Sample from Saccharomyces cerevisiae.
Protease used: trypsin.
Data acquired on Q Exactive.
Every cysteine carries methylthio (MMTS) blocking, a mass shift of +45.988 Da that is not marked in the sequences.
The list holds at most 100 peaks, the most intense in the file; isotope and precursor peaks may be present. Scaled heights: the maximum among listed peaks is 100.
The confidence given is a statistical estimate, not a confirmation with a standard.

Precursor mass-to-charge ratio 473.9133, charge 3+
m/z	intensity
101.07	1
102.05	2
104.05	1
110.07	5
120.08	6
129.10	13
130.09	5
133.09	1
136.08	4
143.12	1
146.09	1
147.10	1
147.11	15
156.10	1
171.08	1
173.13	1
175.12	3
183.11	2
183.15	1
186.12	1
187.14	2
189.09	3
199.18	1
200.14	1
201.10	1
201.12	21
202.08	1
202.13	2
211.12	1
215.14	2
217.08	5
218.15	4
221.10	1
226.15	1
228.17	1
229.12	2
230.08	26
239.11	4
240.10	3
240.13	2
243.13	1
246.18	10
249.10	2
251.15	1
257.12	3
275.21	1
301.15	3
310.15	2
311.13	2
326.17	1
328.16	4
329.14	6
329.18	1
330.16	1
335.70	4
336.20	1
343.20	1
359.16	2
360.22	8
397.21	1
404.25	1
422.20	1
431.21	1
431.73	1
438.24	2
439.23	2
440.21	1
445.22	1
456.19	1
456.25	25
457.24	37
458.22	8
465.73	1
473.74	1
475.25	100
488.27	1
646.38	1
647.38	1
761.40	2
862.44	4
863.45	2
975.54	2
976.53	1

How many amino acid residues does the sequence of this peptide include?
Residues: 12.

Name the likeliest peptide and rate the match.
- DLSEITDEIEKK (confidence 0.99)

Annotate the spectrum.
102.05 (imm E); 129.10 (y1-H2O+); 130.09 (y1-NH3+); 147.11 (y1+); 201.12 (a2+); 202.13 (a2+ isotope); 229.12 (b2+); 275.21 (y2+); 404.25 (y3+); 431.73 (y7++); 488.27 (y8++); 646.38 (y5+); 761.40 (y6+); 862.44 (y7+); 863.45 (y7+ isotope); 975.54 (y8+)

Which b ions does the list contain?
b2.